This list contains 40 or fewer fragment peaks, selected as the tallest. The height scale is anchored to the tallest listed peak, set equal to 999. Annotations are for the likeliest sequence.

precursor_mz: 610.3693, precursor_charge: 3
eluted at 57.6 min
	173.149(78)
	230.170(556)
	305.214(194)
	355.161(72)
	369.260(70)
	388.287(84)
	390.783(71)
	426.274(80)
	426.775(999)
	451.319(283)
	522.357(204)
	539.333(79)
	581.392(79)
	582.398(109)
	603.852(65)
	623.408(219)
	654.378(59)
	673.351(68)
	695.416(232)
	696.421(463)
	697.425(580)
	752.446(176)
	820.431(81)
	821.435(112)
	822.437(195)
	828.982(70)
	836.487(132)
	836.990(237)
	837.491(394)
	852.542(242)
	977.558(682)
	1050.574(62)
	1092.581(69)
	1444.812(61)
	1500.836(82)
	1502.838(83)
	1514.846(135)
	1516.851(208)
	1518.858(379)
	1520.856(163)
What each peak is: b2^2 = 426.775 | y6 = 977.558 | y1 = 451.319 | b2 = 852.542 | y3 = 623.408 | y2 = 522.357 | tag ion = 305.214 | y4 = 752.446 | b4^2 = 539.333 | internal PQE = 355.161 | b1^2 = 369.260 | y7 = 1092.581 | b5^2 = 603.852 | b6^2 = 654.378
What it could be:
  (+304.21)-K(+304.21)DPQETAK(+304.21), probability 0.99
Mods: a TMTpro tag on the N-terminus, a TMTpro tag on K1 and a TMTpro tag on K8
Chemical formula: C62[13C]21H140N14[15N]6O24
Theoretical neutral mass: 1828.0876 Da
Share of listed intensity explained: 42%
Bonds covered: 6 of 7
Protein match: Major vault protein (MVP, Q14764)
Protein's organism: Homo sapiens
Precursor neutral mass: 1828.086 Da

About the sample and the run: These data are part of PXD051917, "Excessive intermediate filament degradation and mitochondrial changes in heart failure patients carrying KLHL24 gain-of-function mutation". Derived from Homo sapiens. Digested with trypsin. Instrument: Orbitrap Exploris 480, HCD.